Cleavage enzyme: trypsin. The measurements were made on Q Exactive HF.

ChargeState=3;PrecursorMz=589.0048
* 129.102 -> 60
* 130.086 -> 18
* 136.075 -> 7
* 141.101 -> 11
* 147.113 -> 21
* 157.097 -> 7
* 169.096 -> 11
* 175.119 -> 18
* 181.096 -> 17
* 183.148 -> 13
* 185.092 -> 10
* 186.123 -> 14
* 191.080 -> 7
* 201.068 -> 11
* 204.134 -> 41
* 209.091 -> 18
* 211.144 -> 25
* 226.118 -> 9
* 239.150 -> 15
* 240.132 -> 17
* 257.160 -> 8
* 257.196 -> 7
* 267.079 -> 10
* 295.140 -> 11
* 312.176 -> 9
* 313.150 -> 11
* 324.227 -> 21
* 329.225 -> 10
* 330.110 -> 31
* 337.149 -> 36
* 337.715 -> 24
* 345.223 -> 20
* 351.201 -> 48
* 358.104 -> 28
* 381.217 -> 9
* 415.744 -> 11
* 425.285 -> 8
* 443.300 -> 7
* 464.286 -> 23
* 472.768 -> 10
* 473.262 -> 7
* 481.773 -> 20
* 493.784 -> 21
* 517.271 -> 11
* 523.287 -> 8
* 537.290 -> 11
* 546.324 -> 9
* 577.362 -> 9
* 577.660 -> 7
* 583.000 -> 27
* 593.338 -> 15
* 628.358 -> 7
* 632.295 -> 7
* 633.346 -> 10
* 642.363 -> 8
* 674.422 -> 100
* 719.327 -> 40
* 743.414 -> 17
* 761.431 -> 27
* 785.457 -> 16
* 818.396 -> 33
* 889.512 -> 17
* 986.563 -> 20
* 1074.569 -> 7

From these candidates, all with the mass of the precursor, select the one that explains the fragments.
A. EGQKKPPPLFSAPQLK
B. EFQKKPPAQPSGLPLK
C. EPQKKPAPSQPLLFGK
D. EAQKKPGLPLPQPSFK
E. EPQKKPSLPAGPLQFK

Option C: EPQKKPAPSQPLLFGK.

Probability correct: 99%
Peak assignments: 147.113 [y1]; 204.134 [y2]; 351.201 [y3]; 464.286 [y4]; 674.422 [y6]; 337.715 [y6++]; 889.512 [y8]; 986.563 [y9]; 493.784 [y9++]; 129.102 [y1-H2O]; 130.086 [y1-NH3]; 186.123 [y2-H2O]; 785.457 [y7-NH3]; 209.091 [b2-H2O]; 337.149 [b3-H2O]; 593.338 [b5-H2O]; 761.431 [b7-H2O]; 381.217 [b7-H2O++]; 473.262 [b9-H2O++]; 537.290 [b10-H2O++]; 642.363 [b12-H2O++]; 583.000 [prec-H2O+++]; 141.101 [int(PA-CO)]; 157.097 [int(PS-CO)]; 169.096 [int(PA)]; 183.148 [int(PL-CO)]; 185.092 [int(PS)]; 211.144 [int(PL)]; 226.118 [int(PQ)]; 257.160 [int(QK)]; 257.196 [int(KK)]; 295.140 [int(PSQ-H2O)]; 313.150 [int(PSQ)]; 324.227 [int(PLL)]; 425.285 [int(KKPA)]; 523.287 [int(PSQPL)]